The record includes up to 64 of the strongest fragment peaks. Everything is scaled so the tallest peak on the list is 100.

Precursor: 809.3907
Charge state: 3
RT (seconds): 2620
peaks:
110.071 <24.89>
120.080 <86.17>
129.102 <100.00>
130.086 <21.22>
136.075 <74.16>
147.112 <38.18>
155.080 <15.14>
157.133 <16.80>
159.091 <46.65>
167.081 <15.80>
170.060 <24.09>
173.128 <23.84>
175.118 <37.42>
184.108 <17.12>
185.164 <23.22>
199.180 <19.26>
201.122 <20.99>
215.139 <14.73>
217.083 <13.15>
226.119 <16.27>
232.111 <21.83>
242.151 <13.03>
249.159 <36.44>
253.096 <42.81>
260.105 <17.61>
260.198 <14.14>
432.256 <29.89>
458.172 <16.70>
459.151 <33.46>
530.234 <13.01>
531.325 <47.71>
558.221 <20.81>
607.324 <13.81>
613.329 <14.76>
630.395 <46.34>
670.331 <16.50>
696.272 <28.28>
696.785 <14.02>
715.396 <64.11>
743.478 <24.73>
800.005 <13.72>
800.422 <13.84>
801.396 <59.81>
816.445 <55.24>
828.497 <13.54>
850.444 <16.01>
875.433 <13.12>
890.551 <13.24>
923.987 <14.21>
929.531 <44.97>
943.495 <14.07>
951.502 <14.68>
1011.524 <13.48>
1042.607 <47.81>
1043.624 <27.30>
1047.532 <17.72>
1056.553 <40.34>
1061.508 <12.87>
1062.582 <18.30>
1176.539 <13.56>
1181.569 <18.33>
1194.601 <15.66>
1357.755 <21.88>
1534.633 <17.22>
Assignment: WM(ox)EEQAQSLIDKTTAAFQQGK
Probability correct: 0.90
Calculated monoisotopic mass: 2425.1584 Da; Mass error: -3.3 ppm; Protein: U1 small nuclear ribonucleoprotein C (SNRPC, P09234); Precursor neutral mass: 2425.150 Da; Order not fixed by the main ion series: W1-I10, D11-K12, T14-A16, F17-G20
Peak identities: {"129.102": "y1-H2O", "120.080": "Imm-F", "159.091": "Imm-W", "147.112": "y1", "130.086": "y1-NH3", "850.444": "y8", "1194.601": "y11", "951.502": "y9", "607.324": "y5"}

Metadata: The sample comes from Homo sapiens. Experimental condition: strain: A549; material: cell lysate immunoprecipitate; genotype: FGFR3 overexpression; extract: anti-FLAG immunoprecipitation. Enzyme: trypsin. Instrument used: Orbitrap Exploris 480. Fragmentation used: HCD.